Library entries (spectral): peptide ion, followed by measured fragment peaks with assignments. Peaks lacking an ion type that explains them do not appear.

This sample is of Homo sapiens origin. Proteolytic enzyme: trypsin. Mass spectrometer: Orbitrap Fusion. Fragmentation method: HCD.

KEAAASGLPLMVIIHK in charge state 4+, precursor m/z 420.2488
129.102	21	y(1)-H2O
130.086	11	y(1)-NH3
147.112	15	y(1)
183.149	100	internal-LP-CO
211.144	65	internal-LP
240.134	13	b(2)-H2O
251.150	32	internal-IH
258.145	19	b(2)
266.162	41	y(2)-H2O
284.172	85	y(2)
311.172	14	b(3)-H2O
329.183	33	b(3)
342.184	40	internal-PLM
344.201	32	internal-LMV
364.233	12	internal-IIH
397.256	40	y(3)
400.219	47	b(4)
441.253	34	internal-PLMV
471.253	37	b(5)
475.795	33	y(8)++
510.342	36	y(4)
554.337	16	internal-PLMVI
597.297	26	b(7)-H2O
609.409	47	y(5)
615.310	56	b(7)
710.382	35	b(8)-H2O
728.396	11	b(8)
740.451	83	y(6)
853.531	39	y(7)
950.588	20	y(8)
Conf.: 0.99

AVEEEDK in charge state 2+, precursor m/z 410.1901
129.102	28	y(1)-H2O
130.086	13	y(1)-NH3
143.118	100	a(2)
147.112	17	y(1)
171.113	14	b(2)
231.097	9	internal-EE-CO
241.082	13	internal-EE-H2O
244.131	5	y(2)-H2O
259.093	11	internal-EE
262.140	41	y(2)
373.171	30	y(3)-H2O
391.184	18	y(3)
502.214	14	y(4)-H2O
520.226	20	y(4)
631.262	31	y(5)-H2O
649.267	48	y(5)
Conf.: 0.99

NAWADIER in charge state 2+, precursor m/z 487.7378
158.093	44	a(2)
159.092	52	W immonium
175.119	43	y(1)
186.089	18	b(2)
243.135	11	internal-IE
372.168	13	b(3)
386.687	14	y(6)-NH3++
417.245	38	y(3)
514.264	15	y(4)-H2O
532.273	33	y(4)
603.310	97	y(5)
789.390	100	y(6)
Conf.: 0.99